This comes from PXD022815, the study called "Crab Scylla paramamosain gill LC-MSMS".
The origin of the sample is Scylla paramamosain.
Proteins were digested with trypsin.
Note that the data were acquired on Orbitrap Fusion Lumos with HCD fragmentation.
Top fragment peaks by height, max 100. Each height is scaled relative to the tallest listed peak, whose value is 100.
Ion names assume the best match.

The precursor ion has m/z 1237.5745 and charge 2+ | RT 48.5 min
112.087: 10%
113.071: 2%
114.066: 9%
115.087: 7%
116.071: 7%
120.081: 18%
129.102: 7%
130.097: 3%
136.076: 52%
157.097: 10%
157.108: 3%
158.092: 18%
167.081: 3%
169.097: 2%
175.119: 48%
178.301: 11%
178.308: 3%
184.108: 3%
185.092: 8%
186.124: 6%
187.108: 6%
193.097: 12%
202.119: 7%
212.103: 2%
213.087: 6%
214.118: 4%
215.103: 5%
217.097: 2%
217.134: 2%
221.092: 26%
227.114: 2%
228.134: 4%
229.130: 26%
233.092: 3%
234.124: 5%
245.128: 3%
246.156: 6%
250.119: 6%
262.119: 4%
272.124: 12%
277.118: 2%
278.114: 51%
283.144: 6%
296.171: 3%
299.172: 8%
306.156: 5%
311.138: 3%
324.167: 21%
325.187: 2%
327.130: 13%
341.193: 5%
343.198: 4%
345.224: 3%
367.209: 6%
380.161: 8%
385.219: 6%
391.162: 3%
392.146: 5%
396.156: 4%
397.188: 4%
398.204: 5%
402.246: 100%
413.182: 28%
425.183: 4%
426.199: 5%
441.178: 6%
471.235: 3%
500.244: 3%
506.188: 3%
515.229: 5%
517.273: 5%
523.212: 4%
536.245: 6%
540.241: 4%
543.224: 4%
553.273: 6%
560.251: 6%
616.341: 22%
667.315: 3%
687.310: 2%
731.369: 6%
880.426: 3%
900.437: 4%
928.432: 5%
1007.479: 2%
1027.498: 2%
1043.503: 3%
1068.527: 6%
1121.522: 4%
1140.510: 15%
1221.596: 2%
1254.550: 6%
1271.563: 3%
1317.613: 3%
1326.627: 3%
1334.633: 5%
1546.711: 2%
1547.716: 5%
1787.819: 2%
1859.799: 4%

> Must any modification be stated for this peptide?
No, nothing to report.

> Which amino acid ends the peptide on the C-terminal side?
It is arginine (R).

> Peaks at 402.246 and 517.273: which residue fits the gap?
A gap of 115.027 fits aspartate (D), residue mass 115.027.

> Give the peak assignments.
mz,ion
175.119,y1 +R
246.156,y2 +A
345.224,y3 +V
402.246,y4 +G
517.273,y5 +D
616.341,y6 +V
731.369,y7 +D
1007.479,y9 +FE
1121.522,y10 +N
1334.633,y12 +NV
1546.711,y14 +PD
221.092,b2 +YG
278.114,b3 +G
441.178,b4 +Y
928.432,b8
1140.510,b10 +PD
1254.550,b11 +N
157.108,y1-18
158.092,y1-17
229.130,y2-17
385.219,y4-17
500.244,y5-17
1317.613,y12-17
193.097,a2
250.119,a3
413.182,a4
900.437,a8
129.102,internal GV-28
157.097,internal GV
167.081,internal PS-18
185.092,internal PS
186.124,internal NV-28
187.108,internal DV-28
213.087,internal PD
214.118,internal NV
215.103,internal DV
217.134,internal FP-28
228.134,internal GVA
234.124,internal NF-28
245.128,internal FP
262.119,internal NF
272.124,internal VDG
277.118,internal FE
283.144,internal YF-28
311.138,internal YF
327.130,internal PDN
341.193,internal PSR
391.162,internal NFE
392.146,internal FED
425.183,internal GGYF
426.199,internal PDNV
506.188,internal NFED
540.241,internal PDNVN
553.273,internal PSRPD
667.315,internal PSRPDN
687.310,internal PDNVNF
112.087,immonium R-17
120.081,immonium F
136.076,immonium Y

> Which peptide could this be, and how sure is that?
YGGYFPSRPDNVNFEDVDGVAR
Certainty: high, 98%

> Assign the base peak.
For m/z 402.246, the assignment is y4: the last 4 residues (GVAR), charge 1+.